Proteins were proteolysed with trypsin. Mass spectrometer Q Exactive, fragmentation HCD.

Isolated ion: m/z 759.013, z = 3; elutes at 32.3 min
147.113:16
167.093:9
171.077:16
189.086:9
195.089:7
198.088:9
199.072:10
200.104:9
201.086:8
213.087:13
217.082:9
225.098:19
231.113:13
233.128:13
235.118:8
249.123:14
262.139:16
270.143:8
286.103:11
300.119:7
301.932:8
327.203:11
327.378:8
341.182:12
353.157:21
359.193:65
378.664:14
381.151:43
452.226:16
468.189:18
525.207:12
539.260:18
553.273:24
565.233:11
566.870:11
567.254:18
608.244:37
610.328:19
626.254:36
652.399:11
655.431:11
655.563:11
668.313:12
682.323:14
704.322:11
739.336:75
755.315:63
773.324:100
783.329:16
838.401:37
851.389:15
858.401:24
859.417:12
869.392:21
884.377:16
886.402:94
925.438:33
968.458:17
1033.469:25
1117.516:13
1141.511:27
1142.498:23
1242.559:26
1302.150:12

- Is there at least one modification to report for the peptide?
  Nope.

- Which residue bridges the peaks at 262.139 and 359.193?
  The gap is 97.054, which matches proline (P), residue mass 97.053.

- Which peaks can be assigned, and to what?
  147.11: y1, 262.14: y2, 359.19: y3, 553.27: y5, 739.34: y7, 838.40: y8, 925.44: y9, 1141.51: y11, 1242.56: y12, 225.10: b2, 468.19: b4, 525.21: b5, 626.25: b6, 773.32: b7, 886.40: b8, 1033.47: b9, 341.18: y3-H2O, 608.24: b6-H2O, 755.32: b7-H2O, 167.09: int(GH-CO), 171.08: int(TS-H2O), 189.09: int(TS), 195.09: int(GH), 199.07: int(SE-H2O), 213.09: int(PD), 217.08: int(SE), 231.11: int(TF-H2O), 235.12: int(HP), 249.12: int(TF), 381.15: int(GEGH)

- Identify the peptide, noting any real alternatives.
  HSNEGTFLFTSESVGEGHPDK
ID confidence: confident
Runners-up: none close

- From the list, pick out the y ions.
  y1, y2, y3, y5, y7, y8, y9, y11 and y12.

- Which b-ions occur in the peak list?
  b2, b4, b5, b6, b7, b8 and b9.

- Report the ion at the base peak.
  m/z 773.324 is assigned as b7, that is, the first 7 residues (HSNEGTF), charge 1+.